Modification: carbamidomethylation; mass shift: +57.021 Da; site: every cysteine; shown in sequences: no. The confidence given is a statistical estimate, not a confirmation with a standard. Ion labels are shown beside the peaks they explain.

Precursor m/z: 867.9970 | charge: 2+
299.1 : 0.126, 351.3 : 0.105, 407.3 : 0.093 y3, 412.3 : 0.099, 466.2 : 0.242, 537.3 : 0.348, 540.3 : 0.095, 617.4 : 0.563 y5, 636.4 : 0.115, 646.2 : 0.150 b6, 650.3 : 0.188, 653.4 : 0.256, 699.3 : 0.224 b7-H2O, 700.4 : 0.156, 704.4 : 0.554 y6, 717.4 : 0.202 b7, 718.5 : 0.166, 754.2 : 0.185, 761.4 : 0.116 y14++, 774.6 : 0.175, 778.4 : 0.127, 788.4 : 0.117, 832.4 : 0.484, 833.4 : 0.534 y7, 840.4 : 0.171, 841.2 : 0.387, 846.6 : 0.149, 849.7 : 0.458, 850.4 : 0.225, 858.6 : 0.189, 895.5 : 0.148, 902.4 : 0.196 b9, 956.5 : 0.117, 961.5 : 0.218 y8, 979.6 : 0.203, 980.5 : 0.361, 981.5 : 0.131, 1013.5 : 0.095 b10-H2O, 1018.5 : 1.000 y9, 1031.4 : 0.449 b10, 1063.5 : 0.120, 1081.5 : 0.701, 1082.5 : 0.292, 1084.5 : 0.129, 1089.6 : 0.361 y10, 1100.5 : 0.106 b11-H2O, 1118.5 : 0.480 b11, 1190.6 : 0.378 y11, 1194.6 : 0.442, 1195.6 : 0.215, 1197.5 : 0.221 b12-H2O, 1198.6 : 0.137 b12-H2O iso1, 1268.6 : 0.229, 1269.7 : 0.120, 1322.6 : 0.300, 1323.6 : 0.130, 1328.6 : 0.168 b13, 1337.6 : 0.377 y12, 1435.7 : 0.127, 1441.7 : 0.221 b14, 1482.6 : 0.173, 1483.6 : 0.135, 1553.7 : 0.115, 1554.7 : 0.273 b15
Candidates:
  NVAIFTAGQESPIILR(+6.02)	secure
Mods: a heavy SILAC label on R16
Elemental formula: C72[13C]6H129N21O23
Error: +1.3 ppm
Share of listed intensity explained: 45%
Bond coverage: 12 of 15
Source protein: E3 ubiquitin-protein ligase UBR5 (UBR5, O95071)
Location: 798-813
Precursor neutral mass: 1733.979 Da

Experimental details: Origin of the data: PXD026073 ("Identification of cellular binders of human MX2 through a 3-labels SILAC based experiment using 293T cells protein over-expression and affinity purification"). Sample source (organism): Homo sapiens. Recorded for this sample: strain: 293T; material: cell lysate; extract: streptavidin affinity purification. Protein digestion was performed with trypsin. Data acquired on LTQ Orbitrap Velos. The fragment scans are low resolution (about ±0.5 m/z).